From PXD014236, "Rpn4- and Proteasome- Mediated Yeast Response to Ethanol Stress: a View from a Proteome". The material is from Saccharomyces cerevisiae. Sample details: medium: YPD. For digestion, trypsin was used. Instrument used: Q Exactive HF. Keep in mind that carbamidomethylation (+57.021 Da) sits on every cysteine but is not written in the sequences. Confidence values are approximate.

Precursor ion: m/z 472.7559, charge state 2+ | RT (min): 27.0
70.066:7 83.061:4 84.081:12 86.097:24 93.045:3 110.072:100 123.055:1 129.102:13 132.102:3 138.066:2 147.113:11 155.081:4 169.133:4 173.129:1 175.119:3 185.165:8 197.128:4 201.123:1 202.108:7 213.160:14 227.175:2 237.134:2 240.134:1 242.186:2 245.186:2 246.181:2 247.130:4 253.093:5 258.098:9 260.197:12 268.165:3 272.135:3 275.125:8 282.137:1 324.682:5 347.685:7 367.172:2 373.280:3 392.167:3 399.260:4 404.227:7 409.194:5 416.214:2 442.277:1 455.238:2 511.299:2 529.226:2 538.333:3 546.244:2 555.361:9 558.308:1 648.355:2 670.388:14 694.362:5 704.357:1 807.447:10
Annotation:
  132.102 y1 +L
  245.186 y2 +L
  399.260 y4 +PG
  555.361 y5 +R
  670.388 y6 +D
  807.447 y7 +H
  404.227 y7++
  275.125 b2 +HH
  227.175 y2-H2O
  538.333 y5-NH3
  529.226 b4-NH3
  247.130 a2
  155.081 internal-PG
  253.093 internal-HD
  268.165 internal-PGL
  272.135 internal-DR
  409.194 internal-HDR
  70.066 immonium P
  86.097 immonium L/I
  110.072 immonium H
Call: HHDRPGLL
Probability: 99%
Chemical formula: C41H65N15O11
Error: -1.6 ppm
Share of listed intensity explained: 59%
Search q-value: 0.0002
Protein match: Peptidyl-prolyl cis-trans isomerase (CPR1, P14832)
Protein's organism: Saccharomyces cerevisiae
Neutral mass: 943.497 Da
Specificity: one end was not made by the enzyme
Stretches of unproven order: P5-G6